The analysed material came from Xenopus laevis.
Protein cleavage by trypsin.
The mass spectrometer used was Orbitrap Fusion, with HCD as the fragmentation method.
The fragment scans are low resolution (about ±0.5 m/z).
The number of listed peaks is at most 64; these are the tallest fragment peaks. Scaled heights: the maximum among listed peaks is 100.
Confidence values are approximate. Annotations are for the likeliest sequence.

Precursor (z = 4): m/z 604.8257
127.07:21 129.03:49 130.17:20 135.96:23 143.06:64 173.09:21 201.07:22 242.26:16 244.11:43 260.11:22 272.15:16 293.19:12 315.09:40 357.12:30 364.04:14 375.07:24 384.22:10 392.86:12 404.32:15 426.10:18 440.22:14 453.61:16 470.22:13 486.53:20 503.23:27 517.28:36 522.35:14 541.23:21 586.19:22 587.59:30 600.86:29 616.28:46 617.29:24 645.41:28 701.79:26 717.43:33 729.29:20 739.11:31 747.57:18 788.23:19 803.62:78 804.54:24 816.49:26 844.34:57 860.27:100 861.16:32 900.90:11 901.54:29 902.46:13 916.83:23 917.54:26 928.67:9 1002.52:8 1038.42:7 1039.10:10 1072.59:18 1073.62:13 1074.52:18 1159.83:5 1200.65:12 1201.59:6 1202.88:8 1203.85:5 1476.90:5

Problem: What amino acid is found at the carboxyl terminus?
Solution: K = lysine.

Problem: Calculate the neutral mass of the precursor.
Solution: It is 2415.274 Da, since (m/z − 1.00728) × 4 gives that value.

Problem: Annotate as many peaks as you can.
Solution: 260.11 y2 +LK, 375.07 y3 +D, 503.23 y4 +Q, 729.29 y6 +LL, 739.11 y20+++, 517.28 b5, 587.59 b11++, 645.41 b12++ +D, 701.79 b13++ +L, 129.03 y1-H2O, 242.26 y2-H2O, 357.12 y3-H2O or b7-H2O++, 616.28 y5 or b6, 844.34 y7 or b8, 900.90 y16++ or b17++

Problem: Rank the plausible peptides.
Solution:
1. TTDKAVDLSKDDLLGDLLQDLK | 0.99

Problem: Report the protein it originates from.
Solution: DNA polymerase alpha catalytic subunit (pola1, Q9DE46), residues 135 to 156 (other genes whose proteins hold it: 1).

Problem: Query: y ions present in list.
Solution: y2, y3, y4, y6 and y20.